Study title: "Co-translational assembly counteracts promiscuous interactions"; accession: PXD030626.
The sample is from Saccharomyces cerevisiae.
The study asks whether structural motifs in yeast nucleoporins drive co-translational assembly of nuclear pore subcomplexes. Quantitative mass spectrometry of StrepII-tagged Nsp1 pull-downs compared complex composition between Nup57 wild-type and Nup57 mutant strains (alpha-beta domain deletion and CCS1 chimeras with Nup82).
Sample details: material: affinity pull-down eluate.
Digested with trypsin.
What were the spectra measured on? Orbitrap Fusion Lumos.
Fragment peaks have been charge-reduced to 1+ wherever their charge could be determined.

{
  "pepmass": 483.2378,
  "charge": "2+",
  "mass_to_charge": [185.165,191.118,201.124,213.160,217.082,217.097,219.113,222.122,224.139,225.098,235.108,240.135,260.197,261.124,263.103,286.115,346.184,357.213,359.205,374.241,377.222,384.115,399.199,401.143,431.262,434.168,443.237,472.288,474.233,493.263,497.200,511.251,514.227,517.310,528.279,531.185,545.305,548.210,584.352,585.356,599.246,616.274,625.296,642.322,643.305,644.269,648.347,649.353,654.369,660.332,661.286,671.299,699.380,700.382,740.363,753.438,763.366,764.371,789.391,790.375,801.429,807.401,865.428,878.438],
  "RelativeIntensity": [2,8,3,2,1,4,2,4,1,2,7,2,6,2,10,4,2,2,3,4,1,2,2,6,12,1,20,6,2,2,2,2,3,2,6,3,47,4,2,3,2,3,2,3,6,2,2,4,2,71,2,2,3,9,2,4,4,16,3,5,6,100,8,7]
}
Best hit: SAFDNGNLK, probability 0.99
Mods: none; Molecular formula: C41H64N12O15; Theoretical neutral mass: 964.4614 Da; Precursor mass error: -0.4 ppm; Precursor neutral mass: 964.461 Da; Order not shown by the fragments: L8-K9
Peak assignments: 260.197 [y2] | 374.241 [y3] | 431.262 [y4] | 545.305 [y5] | 660.332 [y6] | 807.401 [y7] | 878.438 [y8] | 357.213 [y3-NH3] | 528.279 [y5-NH3] | 642.322 [y6-H2O] | 643.305 [y6-NH3] | 789.391 [y7-H2O] | 790.375 [y7-NH3] | 474.233 [prec-H2O^2] | 191.118 [AF-CO internal] | 219.113 [AF internal] | 235.108 [FD-CO internal] | 263.103 [FD internal] | 286.115 [NGN internal] | 399.199 [NGNL internal] | 401.143 [DNGN internal] | 434.168 [FDNG internal]